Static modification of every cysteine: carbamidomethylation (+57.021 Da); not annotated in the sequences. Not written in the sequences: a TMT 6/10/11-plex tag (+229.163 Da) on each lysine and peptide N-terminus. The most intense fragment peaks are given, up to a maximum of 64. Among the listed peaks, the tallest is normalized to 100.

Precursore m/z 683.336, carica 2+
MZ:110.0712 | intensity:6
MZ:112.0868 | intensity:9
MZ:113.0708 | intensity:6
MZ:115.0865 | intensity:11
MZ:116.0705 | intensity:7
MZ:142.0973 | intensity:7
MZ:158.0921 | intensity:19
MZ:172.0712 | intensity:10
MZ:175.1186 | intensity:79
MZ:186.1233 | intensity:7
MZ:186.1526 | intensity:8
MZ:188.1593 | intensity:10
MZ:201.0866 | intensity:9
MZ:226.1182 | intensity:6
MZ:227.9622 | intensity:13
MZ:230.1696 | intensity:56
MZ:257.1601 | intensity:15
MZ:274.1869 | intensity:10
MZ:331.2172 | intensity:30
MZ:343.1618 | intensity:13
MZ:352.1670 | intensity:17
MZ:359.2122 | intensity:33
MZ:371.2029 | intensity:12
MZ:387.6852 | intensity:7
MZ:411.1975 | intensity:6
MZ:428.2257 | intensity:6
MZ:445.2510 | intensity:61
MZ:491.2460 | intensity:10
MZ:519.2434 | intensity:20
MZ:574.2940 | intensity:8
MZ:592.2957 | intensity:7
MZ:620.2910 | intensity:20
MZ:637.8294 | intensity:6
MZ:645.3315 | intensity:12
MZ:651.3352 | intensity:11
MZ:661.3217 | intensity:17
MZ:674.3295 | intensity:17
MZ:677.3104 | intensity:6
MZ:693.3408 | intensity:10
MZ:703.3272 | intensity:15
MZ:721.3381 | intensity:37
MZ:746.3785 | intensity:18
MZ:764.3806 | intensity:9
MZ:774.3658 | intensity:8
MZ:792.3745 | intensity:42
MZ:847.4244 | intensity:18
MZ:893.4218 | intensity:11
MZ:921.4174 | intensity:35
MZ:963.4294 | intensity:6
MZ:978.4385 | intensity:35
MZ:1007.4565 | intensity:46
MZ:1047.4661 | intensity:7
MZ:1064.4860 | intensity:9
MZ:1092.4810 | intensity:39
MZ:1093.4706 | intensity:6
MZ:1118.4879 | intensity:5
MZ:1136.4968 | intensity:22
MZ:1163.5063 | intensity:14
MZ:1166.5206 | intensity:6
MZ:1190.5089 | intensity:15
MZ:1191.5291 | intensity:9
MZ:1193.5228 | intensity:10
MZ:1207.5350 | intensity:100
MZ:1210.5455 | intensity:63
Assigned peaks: 175.1186 y1, 274.1869 y2, 445.2510 y4, 574.2940 y5, 645.3315 y6, 746.3785 y7, 847.4244 y8, 1007.4565 y9, 359.2122 b1, 519.2434 b2, 620.2910 b3, 721.3381 b4, 792.3745 b5, 921.4174 b6, 978.4385 b7, 1092.4810 b8, 158.0921 y1-17, 257.1601 y2-17, 371.2029 y3-17, 428.2257 y4-17, 703.3272 b4-18, 774.3658 b5-18, 331.2172 a1, 491.2460 a2, 592.2957 a3, 693.3408 a4, 764.3806 a5, 893.4218 a6, 1064.4860 a8, 674.3295 precursor-18^2+, 172.0712 int(GN), 201.0866 int(AE), 112.0868 imm. R-17, 230.1696 tag ion
Best match: ECTTAEGNVR
Posterior probability: 0.99
Modifications: only the fixed ones
Chemical formula: C51[13C]4H93N16[15N]O21S
Matched intensity: 65%
Bond coverage: 9 of 9
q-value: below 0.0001
Order not fixed by the main ion series: none

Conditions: Sample source (organism): Drosophila melanogaster. Recorded for this sample: material: embryos; time: 18-24 h after egg laying; extract: anti-HA immunoprecipitation; mixed conditions: BRWD3-HA IP and Oregon-R control IP, 3 replicates each. The enzyme used for digestion was trypsin. Data were collected with HCD fragmentation on Orbitrap Fusion.